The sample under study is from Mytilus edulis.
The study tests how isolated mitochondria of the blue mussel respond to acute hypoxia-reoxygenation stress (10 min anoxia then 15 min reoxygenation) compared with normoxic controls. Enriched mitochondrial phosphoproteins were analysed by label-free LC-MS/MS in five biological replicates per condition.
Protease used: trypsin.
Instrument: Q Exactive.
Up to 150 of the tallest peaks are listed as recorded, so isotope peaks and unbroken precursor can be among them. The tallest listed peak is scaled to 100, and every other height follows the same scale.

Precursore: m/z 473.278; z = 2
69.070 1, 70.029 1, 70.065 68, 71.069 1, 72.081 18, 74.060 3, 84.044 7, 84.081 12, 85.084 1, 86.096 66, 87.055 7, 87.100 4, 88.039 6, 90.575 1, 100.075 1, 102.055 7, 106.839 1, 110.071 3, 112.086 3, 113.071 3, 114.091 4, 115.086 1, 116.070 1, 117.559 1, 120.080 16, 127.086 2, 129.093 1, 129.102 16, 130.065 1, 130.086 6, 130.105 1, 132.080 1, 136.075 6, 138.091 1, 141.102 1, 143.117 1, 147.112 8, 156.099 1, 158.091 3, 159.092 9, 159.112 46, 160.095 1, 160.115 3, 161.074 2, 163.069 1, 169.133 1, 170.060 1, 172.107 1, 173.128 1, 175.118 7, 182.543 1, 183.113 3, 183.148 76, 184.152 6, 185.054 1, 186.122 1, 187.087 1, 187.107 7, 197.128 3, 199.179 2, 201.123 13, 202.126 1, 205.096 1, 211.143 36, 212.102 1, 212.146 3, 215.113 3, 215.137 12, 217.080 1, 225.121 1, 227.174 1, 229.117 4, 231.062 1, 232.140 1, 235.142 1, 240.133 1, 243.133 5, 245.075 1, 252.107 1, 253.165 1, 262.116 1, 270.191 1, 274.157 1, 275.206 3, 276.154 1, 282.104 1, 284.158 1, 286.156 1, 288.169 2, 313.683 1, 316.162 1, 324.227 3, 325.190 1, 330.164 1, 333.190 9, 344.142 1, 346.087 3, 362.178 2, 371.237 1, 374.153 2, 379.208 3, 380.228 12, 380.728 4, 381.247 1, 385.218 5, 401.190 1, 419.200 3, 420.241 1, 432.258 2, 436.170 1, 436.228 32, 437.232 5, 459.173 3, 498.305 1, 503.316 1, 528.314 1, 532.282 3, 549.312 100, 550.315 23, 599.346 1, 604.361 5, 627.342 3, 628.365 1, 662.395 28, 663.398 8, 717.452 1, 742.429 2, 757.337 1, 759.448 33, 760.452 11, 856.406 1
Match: SVPIIGFGR
Conf.: 99%
Runners-up: none
Modifications: none | Chemical formula: C44H72N12O11 | Calculated mass: 944.5444 Da | Bonds covered: 7 of 8 | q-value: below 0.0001 | Source protein: Uncharacterized protein (MEDL_40719, A0A8S3T8K9) | Neutral mass: 944.541 Da | Residues the ladder does not order: S1-V2
Identified fragments: 549.31 = y5+, 183.15 = int(PI-CO), 70.07 = Imm-P, 86.10 = Imm-L/I, 159.11 = a2+, 211.14 = int(PI), 759.45 = y7+, 436.23 = y4+, 662.40 = y6+, 550.32 = y5+ isotope, 72.08 = Imm-V, 120.08 = Imm-F, 380.23 = y7++, 760.45 = y7+ isotope, 663.40 = y6+ isotope, 175.12 = y1+, 187.11 = b2+, 184.15 = int(PI-CO) isotope, 437.23 = y4+ isotope, 87.10 = Imm-L/I isotope, 380.73 = y7++ isotope, 197.13 = int(VP), 379.21 = y3+, 112.09 = Imm-R-NH3, 212.15 = int(PI) isotope, 532.28 = y5-NH3+, 419.20 = y4-NH3+, 158.09 = y1-NH3+, 324.23 = int(PII), 160.12 = a2+ isotope, 215.11 = y2-NH3+, 362.18 = y3-NH3+, 199.18 = int(II-CO), 71.07 = Imm-P isotope, 528.31 = int(PIIGF), 232.14 = y2+, 205.10 = int(GF), 381.25 = int(PIIG), 169.13 = int(VP-CO), 227.17 = int(II), 262.12 = int(GFG), 284.16 = b3+